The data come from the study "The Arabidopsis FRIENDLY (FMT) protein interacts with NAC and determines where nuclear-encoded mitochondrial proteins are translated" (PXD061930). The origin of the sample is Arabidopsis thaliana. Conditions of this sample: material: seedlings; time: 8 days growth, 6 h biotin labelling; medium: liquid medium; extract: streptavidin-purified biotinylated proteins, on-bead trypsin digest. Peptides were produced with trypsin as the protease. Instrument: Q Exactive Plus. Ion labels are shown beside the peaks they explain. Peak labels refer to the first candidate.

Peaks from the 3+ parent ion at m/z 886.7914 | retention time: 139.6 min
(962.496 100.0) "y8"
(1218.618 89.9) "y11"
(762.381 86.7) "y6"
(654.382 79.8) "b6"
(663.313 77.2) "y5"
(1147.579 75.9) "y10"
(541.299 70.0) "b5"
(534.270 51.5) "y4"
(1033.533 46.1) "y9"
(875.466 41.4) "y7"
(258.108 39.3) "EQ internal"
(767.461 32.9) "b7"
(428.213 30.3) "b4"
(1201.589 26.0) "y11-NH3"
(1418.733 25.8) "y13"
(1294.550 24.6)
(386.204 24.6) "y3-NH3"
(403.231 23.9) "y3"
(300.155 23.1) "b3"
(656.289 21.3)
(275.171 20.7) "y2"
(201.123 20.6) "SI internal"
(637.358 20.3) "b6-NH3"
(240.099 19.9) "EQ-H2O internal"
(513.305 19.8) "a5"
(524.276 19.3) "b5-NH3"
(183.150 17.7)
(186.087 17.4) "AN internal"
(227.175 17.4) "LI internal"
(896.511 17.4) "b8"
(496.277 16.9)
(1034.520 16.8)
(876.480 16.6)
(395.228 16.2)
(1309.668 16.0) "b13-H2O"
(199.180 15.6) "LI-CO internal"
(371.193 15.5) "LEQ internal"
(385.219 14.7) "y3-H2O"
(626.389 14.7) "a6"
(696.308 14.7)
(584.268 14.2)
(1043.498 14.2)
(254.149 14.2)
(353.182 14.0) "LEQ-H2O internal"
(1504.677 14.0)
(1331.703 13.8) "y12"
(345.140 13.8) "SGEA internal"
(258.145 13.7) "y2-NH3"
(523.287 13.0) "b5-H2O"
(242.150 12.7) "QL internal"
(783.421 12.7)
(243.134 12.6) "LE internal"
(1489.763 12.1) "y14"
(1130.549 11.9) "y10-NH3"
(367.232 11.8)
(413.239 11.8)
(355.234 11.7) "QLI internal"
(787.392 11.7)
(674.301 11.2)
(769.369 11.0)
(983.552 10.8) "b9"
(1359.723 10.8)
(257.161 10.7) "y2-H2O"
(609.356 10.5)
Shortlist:
- GLEQLIIESGEASIANASLVEMQQK - 0.99
PTMs: none; Precursor mass error: -2.2 ppm; Matched intensity: 82%; Cleavages seen: 20 of 24; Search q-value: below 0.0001; Measured neutral mass: 2657.352 Da; Residues whose order the peaks leave open: G1-E3, G10-E11, Q24-K25